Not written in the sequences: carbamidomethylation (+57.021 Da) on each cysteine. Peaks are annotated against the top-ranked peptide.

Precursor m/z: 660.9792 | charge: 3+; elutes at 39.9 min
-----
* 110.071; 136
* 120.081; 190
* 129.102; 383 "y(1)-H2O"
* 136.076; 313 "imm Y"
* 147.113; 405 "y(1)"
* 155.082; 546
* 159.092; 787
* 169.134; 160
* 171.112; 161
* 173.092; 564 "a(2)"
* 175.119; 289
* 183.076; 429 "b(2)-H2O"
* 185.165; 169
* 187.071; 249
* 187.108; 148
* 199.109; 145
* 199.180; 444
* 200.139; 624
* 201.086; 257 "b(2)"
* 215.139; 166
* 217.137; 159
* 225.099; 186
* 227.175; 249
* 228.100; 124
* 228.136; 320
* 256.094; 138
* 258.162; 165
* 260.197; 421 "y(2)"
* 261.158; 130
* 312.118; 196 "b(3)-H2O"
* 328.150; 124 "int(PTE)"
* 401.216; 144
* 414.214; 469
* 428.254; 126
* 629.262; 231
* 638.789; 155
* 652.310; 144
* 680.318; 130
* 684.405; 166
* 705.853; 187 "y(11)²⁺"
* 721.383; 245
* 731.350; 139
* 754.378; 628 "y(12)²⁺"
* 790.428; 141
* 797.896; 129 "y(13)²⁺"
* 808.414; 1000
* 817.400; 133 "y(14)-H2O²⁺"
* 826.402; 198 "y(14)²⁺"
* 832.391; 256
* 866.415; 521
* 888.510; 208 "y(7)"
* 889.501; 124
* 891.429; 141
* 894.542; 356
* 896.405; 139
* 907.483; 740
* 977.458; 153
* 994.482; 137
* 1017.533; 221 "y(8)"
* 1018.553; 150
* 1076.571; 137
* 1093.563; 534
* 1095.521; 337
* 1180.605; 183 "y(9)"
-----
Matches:
1. EAEGSPTEYEKEIEELK	0.99
PTMs: none
Chemical formula: C85H133N19O35
Error: -2.7 ppm
Bond coverage: 10 of 16
From protein: Nuclear autoantigenic sperm protein (NASP, Q2T9P4)
Residues whose order the peaks leave open: E1-A2, T7-E8, K11-E15

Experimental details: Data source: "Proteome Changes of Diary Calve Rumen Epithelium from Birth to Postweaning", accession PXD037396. Biological source: Bos taurus. Sample details: strain: Holstein; material: rumen epithelium. The protease used was trypsin. Acquired on Q Exactive HF with HCD.